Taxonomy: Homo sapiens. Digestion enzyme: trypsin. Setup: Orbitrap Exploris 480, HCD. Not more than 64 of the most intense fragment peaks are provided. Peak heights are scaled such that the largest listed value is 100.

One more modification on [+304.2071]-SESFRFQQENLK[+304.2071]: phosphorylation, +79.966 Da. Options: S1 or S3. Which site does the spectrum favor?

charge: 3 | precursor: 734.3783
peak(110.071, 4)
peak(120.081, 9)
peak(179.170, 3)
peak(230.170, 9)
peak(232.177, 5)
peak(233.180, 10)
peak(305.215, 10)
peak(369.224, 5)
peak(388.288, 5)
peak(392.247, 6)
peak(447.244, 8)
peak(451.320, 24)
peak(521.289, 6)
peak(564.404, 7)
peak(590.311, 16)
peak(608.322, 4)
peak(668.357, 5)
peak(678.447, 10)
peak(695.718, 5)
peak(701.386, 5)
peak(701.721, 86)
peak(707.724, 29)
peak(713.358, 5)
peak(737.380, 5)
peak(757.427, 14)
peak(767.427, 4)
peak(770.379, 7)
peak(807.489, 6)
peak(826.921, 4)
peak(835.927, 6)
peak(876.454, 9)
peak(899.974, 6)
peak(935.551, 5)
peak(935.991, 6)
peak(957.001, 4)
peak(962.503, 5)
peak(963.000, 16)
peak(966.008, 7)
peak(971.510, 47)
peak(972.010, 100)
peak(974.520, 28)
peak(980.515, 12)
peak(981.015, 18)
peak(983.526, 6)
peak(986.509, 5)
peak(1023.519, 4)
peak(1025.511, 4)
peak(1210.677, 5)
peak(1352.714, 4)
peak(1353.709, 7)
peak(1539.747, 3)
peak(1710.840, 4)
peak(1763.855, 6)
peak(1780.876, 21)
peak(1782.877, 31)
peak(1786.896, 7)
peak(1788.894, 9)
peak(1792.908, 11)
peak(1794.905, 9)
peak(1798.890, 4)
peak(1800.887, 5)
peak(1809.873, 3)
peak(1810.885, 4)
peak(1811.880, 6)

So it is S3: [+304.2071]-SES[+79.9663]FRFQQENLK[+304.2071]. The site that agrees with b1 at 392.247, b2 at 521.289 and y11 at 1809.873 is S3 and not S1.

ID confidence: 99%
Explained peaks: 451.32 -> y1, 564.40 -> y2, 678.45 -> y3, 807.49 -> y4, 935.55 -> y5, 1210.68 -> y7, 757.43 -> y9^2, 1809.87 -> y11, 392.25 -> b1, 521.29 -> b2, 590.31 -> b3-H3PO4, 737.38 -> b4-H3PO4, 447.24 -> b5-H3PO4^2, 713.36 -> b9-H3PO4^2, 1539.75 -> b10-H3PO4, 770.38 -> b10-H3PO4^2, 826.92 -> b11-H3PO4^2, 701.72 -> parent-H3PO4^3, 120.08 -> imm(F), 305.22 -> cleaved tag, 1810.89 -> y11 isotope, 1811.88 -> y11 2nd isotope